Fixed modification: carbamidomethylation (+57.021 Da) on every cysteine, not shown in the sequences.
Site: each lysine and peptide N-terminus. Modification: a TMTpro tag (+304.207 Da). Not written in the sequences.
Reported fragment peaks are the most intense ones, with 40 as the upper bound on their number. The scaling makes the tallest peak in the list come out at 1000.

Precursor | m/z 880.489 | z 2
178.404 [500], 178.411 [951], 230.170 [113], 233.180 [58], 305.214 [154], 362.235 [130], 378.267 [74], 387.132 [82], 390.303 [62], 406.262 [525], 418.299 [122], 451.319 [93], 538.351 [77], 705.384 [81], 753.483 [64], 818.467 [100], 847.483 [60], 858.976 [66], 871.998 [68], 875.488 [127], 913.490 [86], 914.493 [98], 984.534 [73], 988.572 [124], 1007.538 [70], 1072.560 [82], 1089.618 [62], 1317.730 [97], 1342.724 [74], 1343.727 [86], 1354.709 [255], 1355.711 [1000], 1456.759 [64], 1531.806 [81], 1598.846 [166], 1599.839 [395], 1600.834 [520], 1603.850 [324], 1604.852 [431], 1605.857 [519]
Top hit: TPSVSAPLALSCPR
Reliability: low, 60%
Runners-up: none of these, low, 40%
Measured neutral mass: 1758.963 Da
Marked peaks:
305.21  intact tag
378.27  a1
406.26  b1
847.48  b6
913.49  y8
914.49  y8 isotope
984.53  y9
1354.71  y13

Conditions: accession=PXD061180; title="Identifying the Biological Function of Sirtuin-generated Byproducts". Sample organism: Homo sapiens. Conditions of this sample: strain: HCT116; material: cell lysate; extract: soluble fraction after 48-58 °C heat gradient; multiplexed treatments: water control, O-acetyl-ADP-ribose, ADP-ribose, nicotinamide, NAD, AMP (1 mM each). The proteins underwent trypsin digestion. MS2 spectra: HCD, acquired on Orbitrap Fusion Lumos.